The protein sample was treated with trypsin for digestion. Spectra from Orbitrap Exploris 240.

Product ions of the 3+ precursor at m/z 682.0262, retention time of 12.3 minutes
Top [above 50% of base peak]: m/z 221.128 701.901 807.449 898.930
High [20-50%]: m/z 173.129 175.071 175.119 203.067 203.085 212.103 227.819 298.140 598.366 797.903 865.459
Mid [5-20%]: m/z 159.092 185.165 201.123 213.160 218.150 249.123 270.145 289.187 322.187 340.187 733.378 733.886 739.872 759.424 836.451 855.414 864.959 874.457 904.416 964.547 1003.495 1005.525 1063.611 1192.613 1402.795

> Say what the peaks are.
m/z 218.150: y2 +AK
m/z 289.187: y3 +A
m/z 836.451: y8
m/z 964.547: y9 +K
m/z 1063.611: y10 +V
m/z 1402.795: y13 +PEL
m/z 701.901: y13²⁺
m/z 807.449: y15²⁺ +PN
m/z 864.959: y16²⁺ +D
m/z 203.067: b2 +DS
m/z 201.123: y2-NH3
m/z 298.140: b3-H2O
m/z 175.071: a2
m/z 340.187: int PEL
m/z 865.459: y16²⁺ M+1

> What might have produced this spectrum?
DSIDPNPELVKELAAYAAK
Posterior probability: 0.99

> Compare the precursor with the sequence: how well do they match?
Taking 682.0248 as the calculated m/z, the error equals +2.1 ppm.